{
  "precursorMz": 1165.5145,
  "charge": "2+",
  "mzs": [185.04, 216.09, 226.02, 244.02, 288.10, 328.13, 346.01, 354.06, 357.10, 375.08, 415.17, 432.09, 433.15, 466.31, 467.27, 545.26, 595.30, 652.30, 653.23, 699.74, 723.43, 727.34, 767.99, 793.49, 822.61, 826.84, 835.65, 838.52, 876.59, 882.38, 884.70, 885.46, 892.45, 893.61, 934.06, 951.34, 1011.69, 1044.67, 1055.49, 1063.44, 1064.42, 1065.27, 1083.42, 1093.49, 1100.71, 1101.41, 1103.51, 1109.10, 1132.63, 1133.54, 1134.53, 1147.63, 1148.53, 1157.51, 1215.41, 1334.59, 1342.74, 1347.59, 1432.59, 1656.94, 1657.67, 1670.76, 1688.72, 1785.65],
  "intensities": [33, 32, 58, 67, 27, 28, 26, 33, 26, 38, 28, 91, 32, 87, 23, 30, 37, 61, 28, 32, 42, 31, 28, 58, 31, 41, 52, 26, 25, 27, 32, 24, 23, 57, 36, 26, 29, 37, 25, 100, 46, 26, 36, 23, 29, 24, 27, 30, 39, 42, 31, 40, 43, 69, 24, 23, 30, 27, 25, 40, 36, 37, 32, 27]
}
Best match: NEMGIPQQTTS(+79.97)PENAGPQNTK(+8.01)
Confidence in the match: 95%
Other possibilities: none
Modified residues: phosphorylation on S11 and a heavy SILAC label on K21; Chemical formula: C85[13C]6H149N26[15N]2O39PS; Precursor error: +0.3 ppm; Source protein: Disks large-associated protein 5 (DLGAP5, Q15398); Position in protein: 652-672; Precursor neutral mass: 2329.014 Da; Order not fixed by the main ion series: N1-E2, T9-S11, P12-N14, P17-K21
Interpreted peaks:
ion	m/z
y5	595.30
y6	652.30
y7	723.43
y10	1063.44
y13	1432.59
y15	1688.72
y16	1785.65
y16^2+	893.61
b2	244.02
b3	375.08
b4	432.09
b5	545.26
y13-H3PO4	1334.59
b2-H2O	226.02
b3-H2O	357.10
b4-NH3	415.17
b10-NH3	1083.42
b12-NH3	1347.59
a2	216.09
b4 13C	433.15
y6 13C	653.23
y10 13C	1064.42

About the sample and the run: Origin (species): Homo sapiens. Instrument | Orbitrap Fusion. MS2 resolution: low (0.5 m/z tolerance).